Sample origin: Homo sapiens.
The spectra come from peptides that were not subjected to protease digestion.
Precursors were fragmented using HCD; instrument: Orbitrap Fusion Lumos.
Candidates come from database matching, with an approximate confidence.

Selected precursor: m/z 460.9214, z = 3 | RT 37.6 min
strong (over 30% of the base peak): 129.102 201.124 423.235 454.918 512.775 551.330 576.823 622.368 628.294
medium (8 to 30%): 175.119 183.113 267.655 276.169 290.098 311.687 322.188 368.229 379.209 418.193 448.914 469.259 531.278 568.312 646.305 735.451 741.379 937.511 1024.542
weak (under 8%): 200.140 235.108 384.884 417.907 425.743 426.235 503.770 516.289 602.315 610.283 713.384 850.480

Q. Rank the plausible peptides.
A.
1. EVKSSDIAKTFR - 0.99

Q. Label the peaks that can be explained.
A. 175.12 y1, 200.14 internal-AK, 201.12 a2, 267.66 y4-NH3 2+, 276.17 y4 2+, 290.10 internal-SSD, 311.69 y5 2+, 322.19 y2, 368.23 y6 2+, 384.88 y10 3+, 417.91 y11 3+, 418.19 internal-KSSD, 423.24 y3, 425.74 y7 2+, 426.24 b4-H2O, 454.92 precursor-H2O 3+, 469.26 y8 2+, 503.77 y9-H2O 2+, 512.78 y9 2+, 531.28 b5, 551.33 y4, 568.31 y10-NH3 2+, 576.82 y10 2+, 622.37 y5, 628.29 b6-H2O, 646.31 b6, 735.45 y6, 741.38 b7-H2O, 850.48 y7, 937.51 y8, 1024.54 y9